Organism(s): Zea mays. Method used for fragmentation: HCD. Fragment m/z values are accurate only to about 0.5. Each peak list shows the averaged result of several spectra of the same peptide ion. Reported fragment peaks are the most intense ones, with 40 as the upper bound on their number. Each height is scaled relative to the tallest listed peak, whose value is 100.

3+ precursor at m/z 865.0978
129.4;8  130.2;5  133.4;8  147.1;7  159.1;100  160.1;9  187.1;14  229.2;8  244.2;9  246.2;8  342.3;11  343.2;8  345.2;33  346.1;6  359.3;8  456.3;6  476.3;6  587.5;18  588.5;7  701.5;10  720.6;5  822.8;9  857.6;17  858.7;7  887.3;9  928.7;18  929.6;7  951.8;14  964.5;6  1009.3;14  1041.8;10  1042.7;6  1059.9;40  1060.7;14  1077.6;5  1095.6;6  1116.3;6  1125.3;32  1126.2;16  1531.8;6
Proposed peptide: TGWMTDEEFGREILAGVNPMLVK - 99%
Molecular formula: C115H181N29O35S2; Matched intensity: 55%; Order not fixed by the main ion series: T1-W3, F9-I13, G16-V17, P19-M20
Fragment ions:
  147.1 y1
  229.2 y2-NH3
  246.2 y2
  345.2 b3
  359.3 y3
  476.3 b4
  587.5 y5
  588.5 y5 isotope
  701.5 y6
  822.8 y15 2+
  857.6 y8
  858.7 y8 isotope
  887.3 y16 2+
  928.7 y9
  929.6 y9 isotope
  951.8 y17 2+
  1009.3 y18 2+
  1041.8 y10
  1042.7 y10 isotope
  1059.9 y19 2+
  1116.3 y20-H2O 2+
  1125.3 y20 2+